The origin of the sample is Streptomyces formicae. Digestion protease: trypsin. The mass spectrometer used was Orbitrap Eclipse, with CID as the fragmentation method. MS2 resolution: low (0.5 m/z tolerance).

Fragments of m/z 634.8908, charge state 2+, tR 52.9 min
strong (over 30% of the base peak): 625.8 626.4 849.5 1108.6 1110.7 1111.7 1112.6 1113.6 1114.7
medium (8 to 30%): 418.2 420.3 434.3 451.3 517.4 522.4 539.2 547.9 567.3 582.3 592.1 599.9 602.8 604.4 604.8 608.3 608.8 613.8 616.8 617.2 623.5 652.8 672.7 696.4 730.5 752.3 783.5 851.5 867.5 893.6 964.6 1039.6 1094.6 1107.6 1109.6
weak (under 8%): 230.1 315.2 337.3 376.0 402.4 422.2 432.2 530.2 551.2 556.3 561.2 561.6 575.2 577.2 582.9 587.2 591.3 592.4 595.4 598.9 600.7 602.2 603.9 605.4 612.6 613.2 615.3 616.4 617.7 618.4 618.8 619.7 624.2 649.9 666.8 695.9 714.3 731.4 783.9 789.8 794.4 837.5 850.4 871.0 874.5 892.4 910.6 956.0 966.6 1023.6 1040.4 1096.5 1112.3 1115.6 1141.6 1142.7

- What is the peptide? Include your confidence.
  (tmtpro)-LVNVHVQR
Estimated confidence: probable, 95%

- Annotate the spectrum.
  [(402.4, "y3"), (418.2, "b1"), (434.3, "b5(2+)"), (517.4, "b2"), (539.2, "y4"), (547.9, "b7(2+)"), (613.2, "b3-H2O"), (625.8, "precursor-H2O(2+)"), (730.5, "b4"), (731.4, "b4 iso1"), (752.3, "y6"), (849.5, "b5-H2O"), (851.5, "y7"), (867.5, "b5"), (966.6, "b6"), (1094.6, "b7")]

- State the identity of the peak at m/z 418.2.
  At m/z 418.2 the ion is b1, which denotes the first residue (L), charge 1+.

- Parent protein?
  DNA-binding response regulator MtrA (mtrA, A0ABY3WS46), residues 194 to 201; it is shared, with other genes numbering 1.